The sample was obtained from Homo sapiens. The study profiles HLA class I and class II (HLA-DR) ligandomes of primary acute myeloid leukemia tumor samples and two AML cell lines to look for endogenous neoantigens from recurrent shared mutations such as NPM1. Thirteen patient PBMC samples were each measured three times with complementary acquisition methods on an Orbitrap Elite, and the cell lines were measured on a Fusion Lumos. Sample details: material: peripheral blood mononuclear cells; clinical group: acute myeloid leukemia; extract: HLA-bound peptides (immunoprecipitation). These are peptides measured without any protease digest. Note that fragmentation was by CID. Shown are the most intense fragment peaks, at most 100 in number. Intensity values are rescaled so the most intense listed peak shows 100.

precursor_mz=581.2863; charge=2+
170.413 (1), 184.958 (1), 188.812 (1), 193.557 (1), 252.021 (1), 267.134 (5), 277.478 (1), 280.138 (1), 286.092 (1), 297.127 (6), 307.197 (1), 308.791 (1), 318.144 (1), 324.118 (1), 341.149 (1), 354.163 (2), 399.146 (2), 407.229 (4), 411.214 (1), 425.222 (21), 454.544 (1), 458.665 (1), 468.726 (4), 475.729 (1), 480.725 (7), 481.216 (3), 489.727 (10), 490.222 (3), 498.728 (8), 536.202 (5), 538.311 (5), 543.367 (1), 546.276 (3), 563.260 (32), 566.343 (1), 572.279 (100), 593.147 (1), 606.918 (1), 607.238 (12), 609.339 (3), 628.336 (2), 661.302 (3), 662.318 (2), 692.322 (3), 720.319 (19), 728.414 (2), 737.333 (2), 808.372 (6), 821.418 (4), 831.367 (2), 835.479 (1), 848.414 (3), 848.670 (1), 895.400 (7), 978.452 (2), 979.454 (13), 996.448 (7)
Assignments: 297.13 is y2 +MF; 425.22 is y3 +K; 538.31 is y4 +I; 609.34 is y5 +A; 821.42 is y7 +PD; 411.21 is y7²⁺; 468.73 is y8²⁺ +D; 341.15 is b3 +QPD; 737.33 is b7; 324.12 is b3-NH3; 536.20 is b5-NH3; 607.24 is b6-NH3; 720.32 is b7-NH3; 848.41 is b8-NH3; 978.45 is b9-H2O; 979.45 is b9-NH3; 490.22 is b9-NH3²⁺; 572.28 is prec-H2O²⁺
Proposed peptide: QPDPDAIKMF [0.98]
Modifications: none | Formula: C52H80N12O16S | Calculated mass: 1160.5536 Da | Precursor error: +3.8 ppm | Share of listed intensity explained: 60% | Backbone bonds with an ion: 6 of 9 | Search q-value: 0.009 | Residues whose order the peaks leave open: Q1-P2, P4-D5, M9-F10